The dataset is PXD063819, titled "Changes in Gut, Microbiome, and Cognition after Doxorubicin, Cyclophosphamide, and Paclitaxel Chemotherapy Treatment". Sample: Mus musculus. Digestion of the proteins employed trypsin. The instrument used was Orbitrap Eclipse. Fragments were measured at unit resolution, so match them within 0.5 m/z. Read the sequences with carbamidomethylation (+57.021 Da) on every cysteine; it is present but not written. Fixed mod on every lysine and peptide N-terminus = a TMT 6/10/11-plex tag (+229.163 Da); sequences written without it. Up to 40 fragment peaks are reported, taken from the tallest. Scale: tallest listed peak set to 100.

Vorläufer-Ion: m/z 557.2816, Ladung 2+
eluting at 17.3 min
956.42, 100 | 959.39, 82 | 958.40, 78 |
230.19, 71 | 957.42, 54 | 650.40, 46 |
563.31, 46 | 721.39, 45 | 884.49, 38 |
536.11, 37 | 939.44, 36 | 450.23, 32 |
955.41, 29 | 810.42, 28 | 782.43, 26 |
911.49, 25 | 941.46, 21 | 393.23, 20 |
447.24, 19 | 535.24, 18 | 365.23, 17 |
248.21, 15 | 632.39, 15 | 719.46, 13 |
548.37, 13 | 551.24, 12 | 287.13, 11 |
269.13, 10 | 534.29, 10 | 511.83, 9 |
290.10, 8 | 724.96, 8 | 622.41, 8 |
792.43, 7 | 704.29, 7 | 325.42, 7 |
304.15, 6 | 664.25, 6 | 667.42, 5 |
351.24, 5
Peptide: YGLSCER (99%)
Chemical formula: C44[13C]4H77N12[15N]O15S | Bonds covered: 6 of 6 | Source protein: Apolipoprotein B-100 (Apob, E9Q414) | Protein positions: 1501-1507 | Organism: Mus musculus | Precursor neutral mass: 1112.549 Da | Residues the ladder does not order: none
Explained peaks: y2-NH3 = 287.13, y2 = 304.15, a1 = 365.23, b1 = 393.23, y3-NH3 = 447.24, b2 = 450.23, y4-NH3 = 534.29, a3 = 535.24, precursor-H2O(2+) = 548.37, y4 = 551.24, b3 = 563.31, a4 = 622.41, b4-H2O = 632.39, b4 = 650.40, y5 = 664.25, y6-NH3 = 704.29, y6 = 721.39, a5 = 782.43, b5-H2O = 792.43, b5 = 810.42, a6 = 911.49, b6 = 939.44